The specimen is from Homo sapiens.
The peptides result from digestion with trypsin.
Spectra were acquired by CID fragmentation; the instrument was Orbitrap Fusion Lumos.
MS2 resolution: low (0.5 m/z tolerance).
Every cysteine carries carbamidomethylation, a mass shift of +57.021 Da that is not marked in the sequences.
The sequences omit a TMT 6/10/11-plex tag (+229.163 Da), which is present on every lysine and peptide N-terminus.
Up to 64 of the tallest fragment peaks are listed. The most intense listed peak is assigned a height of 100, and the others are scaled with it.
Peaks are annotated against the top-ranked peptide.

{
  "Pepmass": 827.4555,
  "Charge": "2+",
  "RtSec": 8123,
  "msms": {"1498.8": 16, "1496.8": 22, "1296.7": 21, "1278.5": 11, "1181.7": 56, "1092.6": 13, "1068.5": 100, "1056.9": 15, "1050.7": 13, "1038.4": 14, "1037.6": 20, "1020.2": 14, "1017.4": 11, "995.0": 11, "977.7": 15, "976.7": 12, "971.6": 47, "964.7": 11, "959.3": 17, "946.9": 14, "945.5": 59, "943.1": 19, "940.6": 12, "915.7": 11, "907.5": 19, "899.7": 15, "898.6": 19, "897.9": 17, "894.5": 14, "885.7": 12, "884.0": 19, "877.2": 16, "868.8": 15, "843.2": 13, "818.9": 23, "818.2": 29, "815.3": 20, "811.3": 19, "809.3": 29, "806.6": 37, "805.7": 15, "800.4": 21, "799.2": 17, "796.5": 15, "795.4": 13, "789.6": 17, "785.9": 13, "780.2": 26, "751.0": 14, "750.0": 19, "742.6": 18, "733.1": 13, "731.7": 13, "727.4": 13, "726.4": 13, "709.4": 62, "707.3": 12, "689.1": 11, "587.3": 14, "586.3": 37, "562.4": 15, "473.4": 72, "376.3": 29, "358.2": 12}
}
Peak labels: 376.3 = y1 | 562.4 = y2 | 709.4 = y3 | 971.6 = y5 | 1068.5 = y6 | 1181.7 = y7 | 1296.7 = y8 | 358.2 = b1 | 473.4 = b2 | 586.3 = b3 | 945.5 = b6 | 1092.6 = b7 | 1278.5 = b8 | 587.3 = b3 M+1
Peptide: QDIPFDFWK
Confidence in the match: confident, 99%
Modifications: only the fixed ones
Monoisotopic mass: 1652.8968 Da
Error: -0.2 ppm
Bonds covered: 7 of 8
Observed mass: 1652.896 Da